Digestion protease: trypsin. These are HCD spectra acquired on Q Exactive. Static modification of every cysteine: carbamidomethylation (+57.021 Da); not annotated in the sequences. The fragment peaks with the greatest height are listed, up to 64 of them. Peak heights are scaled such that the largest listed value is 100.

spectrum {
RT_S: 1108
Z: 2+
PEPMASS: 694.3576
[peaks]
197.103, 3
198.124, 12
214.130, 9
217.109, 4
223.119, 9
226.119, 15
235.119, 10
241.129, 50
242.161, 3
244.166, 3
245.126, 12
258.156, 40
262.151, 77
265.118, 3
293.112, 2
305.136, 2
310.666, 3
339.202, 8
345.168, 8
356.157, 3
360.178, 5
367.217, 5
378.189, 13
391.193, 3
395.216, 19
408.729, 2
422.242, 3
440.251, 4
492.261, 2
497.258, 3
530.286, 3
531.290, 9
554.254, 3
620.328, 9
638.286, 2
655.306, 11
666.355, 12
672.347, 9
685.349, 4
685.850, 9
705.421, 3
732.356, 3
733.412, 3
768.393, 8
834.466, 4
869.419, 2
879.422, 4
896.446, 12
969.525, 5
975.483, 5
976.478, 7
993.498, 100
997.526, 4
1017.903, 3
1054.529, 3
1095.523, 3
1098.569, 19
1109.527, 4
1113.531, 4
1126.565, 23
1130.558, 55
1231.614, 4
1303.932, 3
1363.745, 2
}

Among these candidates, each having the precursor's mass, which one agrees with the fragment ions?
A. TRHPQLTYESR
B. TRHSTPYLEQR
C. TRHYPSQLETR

A - TRHPQLTYESR. Ion types: b and y; matched: 18 for A, 5 for B and 6 for C.

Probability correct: 0.99
Ions assigned:
198.124,PQ-CO internal
226.119,PQ internal
235.119,HP internal
241.129,b2-NH3+
245.126,y2-NH3+
258.156,b2+
262.151,y2+
265.118,TY internal
293.112,YE internal
310.666,b5++
339.202,PQL internal
367.217,a3+
378.189,b3-NH3+
391.193,y3+
395.216,b3+
408.729,b7-H2O++
440.251,PQLT internal
492.261,b4+
497.258,y8++
554.254,y4+
620.328,b5+
638.286,y5-NH3+
655.306,y5+
685.349,precursor-H2O++
685.850,precursor-NH3++
732.356,PQLTYE internal
733.412,b6+
768.393,y6+
834.466,b7+
879.422,y7-NH3+
896.446,y7+
969.525,a8+
975.483,y8-H2O+
976.478,y8-NH3+
993.498,y8+
997.526,b8+
1098.569,a9+
1109.527,b9-NH3+
1113.531,y9-NH3+
1126.565,b9+
1130.558,y9+